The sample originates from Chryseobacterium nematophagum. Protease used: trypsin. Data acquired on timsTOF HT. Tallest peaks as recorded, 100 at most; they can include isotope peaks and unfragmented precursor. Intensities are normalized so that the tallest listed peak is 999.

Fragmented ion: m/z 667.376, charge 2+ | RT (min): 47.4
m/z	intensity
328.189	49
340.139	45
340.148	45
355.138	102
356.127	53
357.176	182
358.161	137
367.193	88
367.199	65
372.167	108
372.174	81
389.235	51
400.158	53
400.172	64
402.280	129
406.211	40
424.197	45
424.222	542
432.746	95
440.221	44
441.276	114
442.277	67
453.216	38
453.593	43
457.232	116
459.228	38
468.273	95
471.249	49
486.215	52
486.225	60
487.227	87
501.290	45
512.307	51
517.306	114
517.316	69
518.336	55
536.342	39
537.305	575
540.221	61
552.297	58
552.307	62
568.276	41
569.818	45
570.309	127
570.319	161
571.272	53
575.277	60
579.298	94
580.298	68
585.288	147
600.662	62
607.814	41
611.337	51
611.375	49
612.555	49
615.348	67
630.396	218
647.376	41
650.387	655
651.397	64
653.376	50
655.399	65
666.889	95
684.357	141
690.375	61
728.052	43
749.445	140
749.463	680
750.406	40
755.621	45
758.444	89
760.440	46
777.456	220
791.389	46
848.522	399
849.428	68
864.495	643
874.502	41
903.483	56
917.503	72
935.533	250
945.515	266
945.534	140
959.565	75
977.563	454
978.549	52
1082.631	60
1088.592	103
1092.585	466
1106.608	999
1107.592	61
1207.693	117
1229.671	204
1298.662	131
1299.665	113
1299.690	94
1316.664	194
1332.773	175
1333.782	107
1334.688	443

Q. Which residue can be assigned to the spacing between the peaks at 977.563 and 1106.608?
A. The gap is 129.045, which matches glutamate (E), residue mass 129.043.

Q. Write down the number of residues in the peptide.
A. The peptide is 12 residues long.

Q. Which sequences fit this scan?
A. NIEEVVLIGYGK
Confidence in the match: almost certain, 99%

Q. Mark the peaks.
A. y3 (367.199), y4 (424.222), y5 (537.305), y6 (650.387), y7 (749.463), y8 (848.522), y9 (977.563), y10 (1106.608), b3 (357.176), b4 (486.215), b5 (585.288), b6 (684.357), y4-H2O (406.211), y9-H2O (959.565), y10-H2O (1088.592), b3-NH3 (340.148), int(EVV) (328.189), int(EEV) (358.161), int(IEE) (372.174), int(EEVV) (457.232)

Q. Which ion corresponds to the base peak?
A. Ion: y10. m/z: 1106.608. Corresponds to the last 10 residues (EEVVLIGYGK), charge 1+.

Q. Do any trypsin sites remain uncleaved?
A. None were missed.

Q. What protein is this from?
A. SusC/RagA family TonB-linked outer membrane protein (D1631_09325, A0A3M7TF19), residues 16 to 27; number of other genes with the same peptide: 1.